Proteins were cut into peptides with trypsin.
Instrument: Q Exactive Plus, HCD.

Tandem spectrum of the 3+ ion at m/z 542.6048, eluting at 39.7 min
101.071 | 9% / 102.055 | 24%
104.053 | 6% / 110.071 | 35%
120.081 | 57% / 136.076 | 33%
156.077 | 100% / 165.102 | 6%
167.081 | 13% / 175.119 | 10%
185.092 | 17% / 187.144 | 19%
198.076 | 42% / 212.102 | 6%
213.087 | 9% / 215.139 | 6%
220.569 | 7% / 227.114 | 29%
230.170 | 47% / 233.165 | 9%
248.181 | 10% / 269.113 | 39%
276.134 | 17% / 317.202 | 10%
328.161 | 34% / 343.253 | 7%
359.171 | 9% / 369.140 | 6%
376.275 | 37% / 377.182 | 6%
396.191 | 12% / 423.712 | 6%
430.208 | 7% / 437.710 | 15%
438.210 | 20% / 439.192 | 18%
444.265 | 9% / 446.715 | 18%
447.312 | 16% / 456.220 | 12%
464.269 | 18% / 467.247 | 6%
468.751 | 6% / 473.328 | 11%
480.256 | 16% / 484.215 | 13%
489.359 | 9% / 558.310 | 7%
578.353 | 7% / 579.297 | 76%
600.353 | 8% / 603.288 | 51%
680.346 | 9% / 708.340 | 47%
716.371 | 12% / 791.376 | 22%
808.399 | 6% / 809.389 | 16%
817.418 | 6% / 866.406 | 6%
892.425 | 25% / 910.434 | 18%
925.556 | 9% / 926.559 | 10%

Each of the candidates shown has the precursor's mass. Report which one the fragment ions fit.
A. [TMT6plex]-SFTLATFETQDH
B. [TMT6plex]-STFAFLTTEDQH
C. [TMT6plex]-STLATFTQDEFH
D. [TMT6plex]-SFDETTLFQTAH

Candidate D, [TMT6plex]-SFDETTLFQTAH. The counts of b and y ions that match are 4 for A, 2 for B, 2 for C and 13 for D.

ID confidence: firm, 99%
Identified fragments:
| m/z | ion |
|---|---|
| 101.071 | immonium Q |
| 102.055 | immonium E |
| 110.071 | immonium H |
| 120.081 | immonium F |
| 156.077 | y1 |
| 187.144 | int TL-CO |
| 215.139 | int TL |
| 227.114 | y2 |
| 230.170 | tag ion |
| 276.134 | int FQ |
| 317.202 | b1 |
| 328.161 | y3 |
| 359.171 | int FQT-H2O |
| 377.182 | int FQT |
| 438.210 | y4-H2O |
| 439.192 | y4-NH3 |
| 456.220 | y4 |
| 464.269 | b2 |
| 579.297 | b3 |
| 603.288 | y5 |
| 680.346 | a4 |
| 708.340 | b4 |
| 716.371 | y6 |
| 791.376 | b5-H2O |
| 809.389 | b5 |
| 817.418 | y7 |
| 892.425 | b6-H2O |
| 910.434 | b6 |